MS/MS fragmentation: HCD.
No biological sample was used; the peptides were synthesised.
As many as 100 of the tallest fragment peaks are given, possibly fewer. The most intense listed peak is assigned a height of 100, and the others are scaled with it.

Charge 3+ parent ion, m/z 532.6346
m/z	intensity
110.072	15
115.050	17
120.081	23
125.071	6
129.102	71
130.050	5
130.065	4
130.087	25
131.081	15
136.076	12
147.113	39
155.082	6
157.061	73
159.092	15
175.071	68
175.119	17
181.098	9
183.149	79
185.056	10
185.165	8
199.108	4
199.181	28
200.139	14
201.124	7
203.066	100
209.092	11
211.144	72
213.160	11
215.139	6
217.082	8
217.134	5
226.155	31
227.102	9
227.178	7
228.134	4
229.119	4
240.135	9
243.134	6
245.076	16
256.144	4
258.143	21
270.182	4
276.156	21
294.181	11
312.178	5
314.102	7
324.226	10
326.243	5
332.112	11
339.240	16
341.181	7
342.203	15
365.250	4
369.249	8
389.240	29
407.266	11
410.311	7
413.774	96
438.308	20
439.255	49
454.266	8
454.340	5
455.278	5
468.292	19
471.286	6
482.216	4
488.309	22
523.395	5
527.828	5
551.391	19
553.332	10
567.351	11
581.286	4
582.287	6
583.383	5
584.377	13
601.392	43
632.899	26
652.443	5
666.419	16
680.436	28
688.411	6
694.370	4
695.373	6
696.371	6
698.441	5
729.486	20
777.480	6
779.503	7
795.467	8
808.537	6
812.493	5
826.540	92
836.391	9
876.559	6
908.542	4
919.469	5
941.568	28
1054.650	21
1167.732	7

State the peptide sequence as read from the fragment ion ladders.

The precursor at m/z 532.6346 with charge 3+ has a neutral mass of 1594.882 Da.

y ladder from the C-terminus, baseline water + proton = 19.018:
y1 147.113: +128.095 = K
y2 276.156: +129.043 = E
y3 389.240: +113.084 = L/I
y4 488.309: +99.069 = V
y5 601.392: +113.083 = L/I
y6 729.486: +128.094 = K
y7 826.540: +97.054 = P
y8 941.568: +115.028 = D
y9 1054.650: +113.082 = L/I
y10 1167.732: +113.082 = L/I
Going from the last y ion to the whole peptide (MH+): 428.16 = an unassigned stretch

The b-ion series, read from the N-terminus, with a start of 1.007 (one proton):
b2 203.066: +202.059 = a gap consistent with A + M, or D + S
b3 332.112: +129.046 = E

From b 332.112, y 1167.732 and the neutral mass: 97.05 = P

Reading, N- to C-terminus: <202.059>EPLLDPKLVLEK (unresolved stretches are given as masses). L stands for leucine or isoleucine, which have the same mass.

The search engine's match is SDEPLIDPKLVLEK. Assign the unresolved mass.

202.059: SD, 202.059 by calculation
Calculated mass 1594.882 Da; observed 1594.882 Da.

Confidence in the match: 99%
Matched peaks:
- y1, 147.113
- y2, 276.156
- y3, 389.240
- y4, 488.309
- y5, 601.392
- y6, 729.486
- y6^2, 365.250
- y7, 826.540
- y7^2, 413.774
- y8, 941.568
- y8^2, 471.286
- y9, 1054.650
- y9^2, 527.828
- y10, 1167.732
- y10^2, 584.377
- y11^2, 632.899
- b2, 203.066
- b3, 332.112
- y1-H2O, 129.102
- y1-NH3, 130.087
- y2-H2O, 258.143
- y5-H2O, 583.383
- y7-H2O, 808.537
- y12-H2O^2, 688.411
- b2-H2O, 185.056
- b3-H2O, 314.102
- a2, 175.071
- int. PL-CO, 183.149
- int. LV-CO, 185.165
- int. EP-CO, 199.108
- int. LI-CO, 199.181
- int. ID-CO, 201.124
- int. EP-H2O, 209.092
- int. PL, 211.144
- int. LV, 213.160
- int. LE-CO, 215.139
- int. DE-CO, 217.082
- int. PK, 226.155
- int. EP, 227.102
- int. LI, 227.178
- int. ID, 229.119
- int. LE, 243.134
- int. DE, 245.076
- int. PLI, 324.226
- int. LVL, 326.243
- int. PKL, 339.240
- int. DPK, 341.181
- int. LID, 342.203
- int. PKLV, 438.308
- int. PLID, 439.255
- int. IDPK, 454.266
- int. KLVL, 454.340
- int. PKLVL, 551.391
- int. PKLVLE, 680.436